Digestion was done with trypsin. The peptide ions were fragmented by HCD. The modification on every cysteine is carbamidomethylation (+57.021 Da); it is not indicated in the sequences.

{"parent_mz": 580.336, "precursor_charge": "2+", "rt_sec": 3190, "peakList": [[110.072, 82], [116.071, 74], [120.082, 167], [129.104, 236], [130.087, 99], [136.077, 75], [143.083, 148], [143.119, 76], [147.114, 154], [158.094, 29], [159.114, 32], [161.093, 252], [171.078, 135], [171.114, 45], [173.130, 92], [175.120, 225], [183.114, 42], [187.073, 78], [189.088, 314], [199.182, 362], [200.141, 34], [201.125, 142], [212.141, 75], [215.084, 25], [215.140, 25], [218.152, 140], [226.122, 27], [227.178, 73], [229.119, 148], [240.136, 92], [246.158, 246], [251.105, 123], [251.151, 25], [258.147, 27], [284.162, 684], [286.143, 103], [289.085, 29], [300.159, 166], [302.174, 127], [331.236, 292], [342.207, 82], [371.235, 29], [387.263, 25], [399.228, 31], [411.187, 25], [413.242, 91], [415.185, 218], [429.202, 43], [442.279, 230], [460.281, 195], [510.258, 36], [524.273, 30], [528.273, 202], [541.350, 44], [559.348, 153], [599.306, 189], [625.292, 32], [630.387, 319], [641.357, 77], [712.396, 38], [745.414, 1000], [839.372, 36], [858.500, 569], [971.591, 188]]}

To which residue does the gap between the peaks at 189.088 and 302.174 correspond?
It works out to 113.086, which fits leucine or isoleucine (L/I) (residue mass 113.084).

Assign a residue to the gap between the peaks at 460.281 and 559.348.
That is a gap of 99.067, so it matches valine (V) (residue mass 99.068).

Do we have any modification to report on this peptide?
The answer is no.

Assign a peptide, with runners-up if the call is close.
TSIIDAVELAK [0.99]

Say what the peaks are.
745.414  y(7)
284.162  b(3)-H2O
858.500  y(8)
199.182  int. II-CO
630.387  y(6)
189.088  b(2)
331.236  y(3)
161.093  a(2)
129.104  y(1)-H2O
415.185  int. DAVE
460.281  y(4)
971.591  y(9)
300.159  int. IDA
147.114  y(1)
559.348  y(5)
229.119  int. ID
201.125  y(2)-NH3
218.152  y(2)
171.078  b(2)-H2O
302.174  b(3)
286.143  int. DAV
130.087  y(1)-NH3
413.242  int. IIDA
342.207  int. IID
187.073  int. DA
143.119  int. AV-CO
227.178  int. II
171.114  int. AV
200.141  y(2)-H2O
399.228  int. IDAV